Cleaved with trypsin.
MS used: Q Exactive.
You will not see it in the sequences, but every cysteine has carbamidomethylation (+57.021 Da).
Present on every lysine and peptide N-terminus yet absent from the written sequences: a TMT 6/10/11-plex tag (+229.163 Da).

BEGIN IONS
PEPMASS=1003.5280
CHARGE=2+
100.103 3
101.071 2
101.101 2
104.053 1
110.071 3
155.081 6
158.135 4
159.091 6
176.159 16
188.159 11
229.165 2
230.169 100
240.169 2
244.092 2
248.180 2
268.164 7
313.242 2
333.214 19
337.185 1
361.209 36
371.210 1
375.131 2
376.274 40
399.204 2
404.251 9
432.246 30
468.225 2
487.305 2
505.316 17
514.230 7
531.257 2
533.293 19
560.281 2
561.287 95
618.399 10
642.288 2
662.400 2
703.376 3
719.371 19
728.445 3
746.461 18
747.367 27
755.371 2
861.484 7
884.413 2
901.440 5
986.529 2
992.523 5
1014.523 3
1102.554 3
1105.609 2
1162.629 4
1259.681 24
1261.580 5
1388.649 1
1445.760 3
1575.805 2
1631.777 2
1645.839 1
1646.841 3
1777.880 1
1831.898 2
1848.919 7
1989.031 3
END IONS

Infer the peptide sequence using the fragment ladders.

Charge 2+ and m/z 1003.5280 put the neutral mass of the precursor at 2005.041 Da.

y series | from C-terminus | start H2O + H+ (19.018):
y1 376.274: +357.256 = K(+229.16)
y2 505.316: +129.042 = E
y3 618.399: +113.083 = L/I
y4 746.461: +128.062 = Q
y5 861.484: +115.023 = D
y6 992.523: +131.039 = M
y7 1105.609: +113.086 = L/I
y8 1162.629: +57.020 = G
y9 1259.681: +97.052 = P
y10 1445.760: +186.079 = W
y12 1645.839: +200.079 = a mass that would fit A + E
Taking the last y ion from MH+ leaves 360.21 = M with the terminal +229.16

b series, N-terminal residue first, counted from a proton (1.007):
b1 361.209: +360.202 = M with the terminal +229.16
b2 432.246: +71.037 = A
b3 561.287: +129.041 = E
b4 747.367: +186.080 = W
b6 901.440: +154.073 = a mass that would fit G + P
b7 1014.523: +113.083 = L/I
b 1388.649: +374.126 = a gap, not read here
Last b ion to whole peptide (MH+, less water): 599.39 = a gap, not read here

The peptide comes out as MAEWPGLMDQLEK, calculated mass 2005.042 Da. Telling L from I takes more than these masses.

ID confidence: 0.99
Assigned peaks:
230.169	whole tag
561.287	b_3
376.274	y_1
361.209	b_1
432.246	b_2
747.367	b_4
1259.681	y_9
533.293	a_3
333.214	a_1
719.371	a_4
746.461	y_4
505.316	y_2
618.399	y_3
404.251	a_2
861.484	y_5
514.230	PGLMD internal
268.164	PGL internal
159.091	W immonium
155.081	PG internal
992.523	y_6
901.440	b_6
1162.629	y_8
1014.523	b_7
728.445	y_4-H2O
1445.760	y_10
399.204	PGLM internal
642.288	PGLMDQ internal
986.529	a_7
375.131	MDQ internal
244.092	DQ internal
487.305	y_2-H2O
1105.609	y_7
101.071	Q immonium
104.053	M immonium
1388.649	b_10
1645.839	y_12